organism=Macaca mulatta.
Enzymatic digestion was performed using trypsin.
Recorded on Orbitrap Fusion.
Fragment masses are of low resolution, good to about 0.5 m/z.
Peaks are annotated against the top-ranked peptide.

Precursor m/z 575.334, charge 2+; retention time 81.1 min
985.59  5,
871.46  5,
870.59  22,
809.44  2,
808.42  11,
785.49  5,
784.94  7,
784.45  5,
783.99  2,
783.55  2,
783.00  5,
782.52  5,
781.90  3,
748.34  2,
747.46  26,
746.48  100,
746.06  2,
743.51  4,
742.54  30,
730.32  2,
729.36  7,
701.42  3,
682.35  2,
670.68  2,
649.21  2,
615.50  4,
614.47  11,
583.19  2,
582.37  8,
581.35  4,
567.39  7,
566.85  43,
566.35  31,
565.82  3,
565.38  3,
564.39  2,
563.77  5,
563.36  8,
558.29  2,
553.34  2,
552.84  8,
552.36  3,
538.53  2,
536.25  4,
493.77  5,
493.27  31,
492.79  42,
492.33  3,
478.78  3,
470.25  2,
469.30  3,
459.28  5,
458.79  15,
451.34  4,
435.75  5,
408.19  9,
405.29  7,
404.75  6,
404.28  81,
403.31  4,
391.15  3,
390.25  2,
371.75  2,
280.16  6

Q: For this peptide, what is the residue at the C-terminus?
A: The residue is phenylalanine (F).

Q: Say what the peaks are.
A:
280.16 y2+
390.25 y3-H2O+
404.28 b1+
408.19 y3+
536.25 y4+
566.35 precursor-H2O++
614.47 b3+
615.50 b3+ iso1
729.36 y6-NH3+
730.32 y6-NH3+ iso1
742.54 b4+
743.51 b4+ iso1
746.48 y6+
747.46 y6+ iso1
870.59 b5+
871.46 b5+ iso1

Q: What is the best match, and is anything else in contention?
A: [+304.2071]-VPLQQNF
Confidence: almost certain, 99%

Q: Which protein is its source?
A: Lipocalin 2 (LCN2, H9H4D4), residues 75 to 81; number of other genes with the same peptide: 1.

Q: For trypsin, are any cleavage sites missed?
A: No missed cleavages.